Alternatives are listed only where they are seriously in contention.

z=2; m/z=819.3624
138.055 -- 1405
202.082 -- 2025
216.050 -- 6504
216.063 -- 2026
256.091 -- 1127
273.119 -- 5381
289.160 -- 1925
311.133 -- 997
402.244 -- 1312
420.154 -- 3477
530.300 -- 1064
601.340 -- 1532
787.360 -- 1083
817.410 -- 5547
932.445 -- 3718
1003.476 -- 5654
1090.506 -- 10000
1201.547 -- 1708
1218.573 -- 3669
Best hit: SNAM(ox)QSADSEAQINR (0.99)
Modifications: oxidation on M4
Elemental formula: C62H104N22O28S
Calculated mass: 1636.7111 Da
Precursor error: -0.5 ppm
Share of listed intensity explained: 82%
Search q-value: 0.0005
Observed mass: 1636.710 Da
Residues whose order the peaks leave open: S1-N2, S9-E10, N14-R15
Assignments: 202.082 is b2 | 256.091 is b3-NH3 | 273.119 is b3 | 289.160 is y2 | 402.244 is y3 | 420.154 is b4 | 530.300 is y4 | 601.340 is y5 | 787.360 is p-CH4SO²⁺ | 817.410 is y7 | 932.445 is y8 | 1003.476 is y9 | 1090.506 is y10 | 1201.547 is y11-NH3 | 1218.573 is y11

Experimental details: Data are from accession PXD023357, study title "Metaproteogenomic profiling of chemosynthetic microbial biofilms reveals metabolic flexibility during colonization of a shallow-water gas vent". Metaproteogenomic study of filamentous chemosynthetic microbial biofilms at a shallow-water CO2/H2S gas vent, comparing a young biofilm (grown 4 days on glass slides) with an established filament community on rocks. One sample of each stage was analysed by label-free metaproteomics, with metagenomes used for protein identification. Recorded for this sample: organism: microbial mat metagenome (Epsilon- and Gammaproteobacteria); material: filamentous microbial biofilm; setting: shallow-water marine gas vent, about 3 m depth; extract: total protein, Laemmli buffer and urea, in-gel trypsin digest; method: label-free nanoLC-MS/MS, C18, Q Exactive HF, data-dependent acquisition. The digestion used trypsin.